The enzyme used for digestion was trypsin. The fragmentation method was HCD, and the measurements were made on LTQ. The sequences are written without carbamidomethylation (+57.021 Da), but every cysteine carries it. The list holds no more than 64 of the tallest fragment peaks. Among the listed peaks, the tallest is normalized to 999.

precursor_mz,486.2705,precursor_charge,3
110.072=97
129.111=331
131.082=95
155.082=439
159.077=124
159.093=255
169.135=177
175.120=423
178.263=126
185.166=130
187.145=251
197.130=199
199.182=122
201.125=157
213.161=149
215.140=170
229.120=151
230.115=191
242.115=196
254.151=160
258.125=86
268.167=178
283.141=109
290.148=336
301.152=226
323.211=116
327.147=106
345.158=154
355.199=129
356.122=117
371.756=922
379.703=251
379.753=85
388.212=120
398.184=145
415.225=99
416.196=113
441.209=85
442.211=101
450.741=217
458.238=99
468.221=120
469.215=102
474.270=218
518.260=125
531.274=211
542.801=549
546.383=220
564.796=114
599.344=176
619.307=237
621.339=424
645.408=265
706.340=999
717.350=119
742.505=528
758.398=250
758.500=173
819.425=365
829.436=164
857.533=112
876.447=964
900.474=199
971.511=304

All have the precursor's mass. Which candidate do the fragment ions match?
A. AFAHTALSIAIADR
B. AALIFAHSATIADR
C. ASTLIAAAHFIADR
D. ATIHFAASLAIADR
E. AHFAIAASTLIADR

Option: C; peptide: ASTLIAAAHFIADR.

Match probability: 99%
Labelled peaks:
mz,ion
110.072,imm(H)
131.082,a_2
159.077,b_2
175.120,y_1
242.115,b_3-H2O
290.148,y_2
355.199,b_4-H2O
379.703,y_6++
415.225,y_7++
450.741,y_8++
474.270,y_4
542.801,y_10++
599.344,y_11++
621.339,y_5
758.398,y_6
829.436,y_7
900.474,y_8
971.511,y_9